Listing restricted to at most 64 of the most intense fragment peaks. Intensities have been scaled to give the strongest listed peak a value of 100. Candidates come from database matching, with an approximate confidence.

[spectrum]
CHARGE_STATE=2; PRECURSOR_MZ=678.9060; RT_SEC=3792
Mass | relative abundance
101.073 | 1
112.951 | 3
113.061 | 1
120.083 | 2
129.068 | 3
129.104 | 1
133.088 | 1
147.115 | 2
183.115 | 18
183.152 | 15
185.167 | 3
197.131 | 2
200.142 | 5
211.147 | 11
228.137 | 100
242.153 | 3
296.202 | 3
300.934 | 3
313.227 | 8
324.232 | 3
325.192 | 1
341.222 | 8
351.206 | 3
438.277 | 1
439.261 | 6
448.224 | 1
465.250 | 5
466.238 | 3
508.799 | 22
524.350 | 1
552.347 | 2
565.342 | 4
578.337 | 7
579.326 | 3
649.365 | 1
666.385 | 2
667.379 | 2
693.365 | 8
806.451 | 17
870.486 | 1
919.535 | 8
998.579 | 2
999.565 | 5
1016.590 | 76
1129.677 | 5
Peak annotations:
147.12 y1
351.21 y3
465.25 y4
578.34 y5
693.37 y6
806.45 y7
919.54 y8
1016.59 y9
508.80 y9^2
1129.68 y10
565.34 y10^2
129.07 b2
228.14 b3
341.22 b4
438.28 b5
129.10 y1-H2O
448.22 y4-NH3
998.58 y9-H2O
999.57 y9-NH3
101.07 a2
200.14 a3
313.23 a4
183.15 int(LP-CO)
211.15 int(LP)
324.23 int(LPI)
439.26 int(PILD)
552.35 int(PILDL)
120.08 imm. F
Proposed peptide: GAVLPILDLNGFK
Certainty: near certain
Modifications: none
Chemical formula: C64H105N15O17
Share of listed intensity explained: 86%
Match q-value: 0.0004
Precursor neutral mass: 1355.797 Da
Peptide ends: one end was not made by the enzyme
Residues whose order the peaks leave open: G1-A2, G11-F12

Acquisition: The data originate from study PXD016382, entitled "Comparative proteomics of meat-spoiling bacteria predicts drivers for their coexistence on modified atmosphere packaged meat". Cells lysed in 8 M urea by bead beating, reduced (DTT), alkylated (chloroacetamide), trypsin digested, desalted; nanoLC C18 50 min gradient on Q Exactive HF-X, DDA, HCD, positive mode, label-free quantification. Sample conditions: material: bacterial cells; medium: meat simulation medium; time: exponential growth phase. Proteins were cut into peptides with trypsin. Spectra were acquired by HCD fragmentation; the instrument was Q Exactive HF-X.